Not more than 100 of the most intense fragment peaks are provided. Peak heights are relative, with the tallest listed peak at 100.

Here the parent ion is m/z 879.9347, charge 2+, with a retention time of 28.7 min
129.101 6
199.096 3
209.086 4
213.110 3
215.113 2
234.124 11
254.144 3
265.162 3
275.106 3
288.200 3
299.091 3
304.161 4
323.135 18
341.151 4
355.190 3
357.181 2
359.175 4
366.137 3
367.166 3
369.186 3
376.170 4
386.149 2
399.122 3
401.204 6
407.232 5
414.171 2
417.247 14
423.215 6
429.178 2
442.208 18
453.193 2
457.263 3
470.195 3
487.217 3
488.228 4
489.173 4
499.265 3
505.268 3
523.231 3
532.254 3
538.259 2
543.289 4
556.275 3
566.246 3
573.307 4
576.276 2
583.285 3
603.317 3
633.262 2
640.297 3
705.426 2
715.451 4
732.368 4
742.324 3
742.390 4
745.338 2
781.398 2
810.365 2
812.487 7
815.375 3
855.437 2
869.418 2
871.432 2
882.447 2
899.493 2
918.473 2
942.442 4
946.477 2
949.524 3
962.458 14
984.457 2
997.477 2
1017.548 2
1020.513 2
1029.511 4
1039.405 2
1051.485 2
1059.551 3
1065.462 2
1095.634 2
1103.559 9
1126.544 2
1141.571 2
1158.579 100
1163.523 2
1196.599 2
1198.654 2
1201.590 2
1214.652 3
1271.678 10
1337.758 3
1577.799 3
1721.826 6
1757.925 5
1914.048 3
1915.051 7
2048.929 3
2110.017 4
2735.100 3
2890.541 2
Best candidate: EPNFLPVTEEADIRE
Confidence: 99%
Modifications: none
Calculated monoisotopic mass: 1757.8472 Da
Share of listed intensity explained: 42%
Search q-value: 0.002
Source protein: Integral membrane protein 2A (ITM2A, O43736)
Location: 105-119
Species: Homo sapiens
Measured neutral mass: 1757.855 Da
Interpreted peaks:
y2	304.161
y3	417.247
y4	532.254
y5	603.317
y6	732.368
y8	962.458
y10	1158.579
y11	1271.678
b3	341.151
b4	488.228
y10-17	1141.571
b2-18	209.086
b3-18	323.135
b4-18	470.195
b5-18	583.285
p-17(2+)	871.432
int PNF	359.175
int PVTEE	556.275

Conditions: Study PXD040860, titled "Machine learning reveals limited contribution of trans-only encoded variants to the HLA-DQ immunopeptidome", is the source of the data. Organism(s): Homo sapiens. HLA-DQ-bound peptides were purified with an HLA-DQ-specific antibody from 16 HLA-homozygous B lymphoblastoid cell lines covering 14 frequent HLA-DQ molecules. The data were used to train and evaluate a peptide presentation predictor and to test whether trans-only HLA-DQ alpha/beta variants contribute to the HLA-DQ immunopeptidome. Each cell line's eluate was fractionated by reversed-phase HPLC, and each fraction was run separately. Conditions of this sample: run type: fraction series; strain: IHW09063; material: HLA-homozygous B lymphoblastoid cells; medium: RPMI with 15% fetal bovine serum and sodium pyruvate; extract: HLA-DQ-bound peptides (SPVL3 antibody affinity eluate); fraction: RP-HPLC fraction 22. Enzyme: none (no digestion step). Data acquired on TripleTOF 5600.